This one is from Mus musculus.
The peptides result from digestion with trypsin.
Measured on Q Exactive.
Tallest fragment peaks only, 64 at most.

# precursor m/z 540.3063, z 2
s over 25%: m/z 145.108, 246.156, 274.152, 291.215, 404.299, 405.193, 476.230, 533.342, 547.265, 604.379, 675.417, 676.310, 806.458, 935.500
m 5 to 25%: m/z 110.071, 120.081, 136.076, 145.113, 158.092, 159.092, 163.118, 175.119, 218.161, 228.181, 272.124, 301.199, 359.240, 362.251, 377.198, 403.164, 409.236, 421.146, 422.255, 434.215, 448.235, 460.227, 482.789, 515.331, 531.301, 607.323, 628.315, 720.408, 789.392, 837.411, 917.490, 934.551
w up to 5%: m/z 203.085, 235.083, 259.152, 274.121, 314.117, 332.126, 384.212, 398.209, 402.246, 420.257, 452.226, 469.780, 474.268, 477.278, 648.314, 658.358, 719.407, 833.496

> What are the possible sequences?
* [iTRAQ4plex]-EMAAELK[iTRAQ4plex] (confidence 98%)

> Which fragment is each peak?
291.22 (y1); 404.30 (y2); 533.34 (y3); 604.38 (y4); 675.42 (y5); 806.46 (y6); 274.15 (b1); 405.19 (b2); 476.23 (b3); 547.27 (b4); 676.31 (b5); 789.39 (b6); 515.33 (y3-H2O); 246.16 (a1); 377.20 (a2); 448.24 (a3); 648.31 (a5); 531.30 (precursor-H2O²⁺); 203.09 (int(MA)); 272.12 (int(AAE)); 274.12 (int(MAA)); 403.16 (int(MAAE)); 145.11 (tag ion)

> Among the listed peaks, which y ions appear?
y1, y2, y3, y4, y5 and y6.

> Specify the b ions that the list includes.
b1, b2, b3, b4, b5 and b6.

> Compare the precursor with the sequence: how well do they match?
Calc. m/z 540.3041, error +4.1 ppm.